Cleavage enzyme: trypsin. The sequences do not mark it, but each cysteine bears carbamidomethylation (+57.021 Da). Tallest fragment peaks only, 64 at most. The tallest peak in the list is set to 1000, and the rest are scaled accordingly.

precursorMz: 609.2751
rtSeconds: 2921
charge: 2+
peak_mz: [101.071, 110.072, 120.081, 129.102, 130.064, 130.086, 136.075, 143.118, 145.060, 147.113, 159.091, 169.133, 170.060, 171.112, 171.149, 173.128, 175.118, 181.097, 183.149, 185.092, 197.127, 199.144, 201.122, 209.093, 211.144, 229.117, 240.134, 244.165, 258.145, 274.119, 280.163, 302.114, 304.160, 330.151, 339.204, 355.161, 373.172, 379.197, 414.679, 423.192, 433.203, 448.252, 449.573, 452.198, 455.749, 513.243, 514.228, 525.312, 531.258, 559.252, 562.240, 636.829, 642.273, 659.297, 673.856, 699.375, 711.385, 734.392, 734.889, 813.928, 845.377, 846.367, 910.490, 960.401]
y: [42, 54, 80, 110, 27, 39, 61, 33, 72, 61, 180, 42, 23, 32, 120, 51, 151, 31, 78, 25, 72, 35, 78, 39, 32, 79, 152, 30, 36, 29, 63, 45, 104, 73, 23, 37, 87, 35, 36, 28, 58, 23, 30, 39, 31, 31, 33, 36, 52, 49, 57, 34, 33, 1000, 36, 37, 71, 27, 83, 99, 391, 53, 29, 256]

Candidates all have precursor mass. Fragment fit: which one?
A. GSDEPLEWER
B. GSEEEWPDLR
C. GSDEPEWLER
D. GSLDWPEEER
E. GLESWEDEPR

Option: D; peptide: GSLDWPEEER.

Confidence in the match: 0.99
Identified fragments: b2 (145.060); immonium W (159.091); int SL-CO (173.128); y1 (175.118); int SL (201.122); int LD (229.117); b3-H2O (240.134); b3 (258.145); int DW-CO (274.119); int DW (302.114); y2 (304.160); y5^2 (330.151); b4-H2O (355.161); b4 (373.172); y6-NH3^2 (414.679); y6^2 (423.192); y3 (433.203); a5 (531.258); b5 (559.252); y4 (562.240); y5-NH3 (642.273); y5 (659.297); y6 (845.377); y6 13C (846.367); y7 (960.401)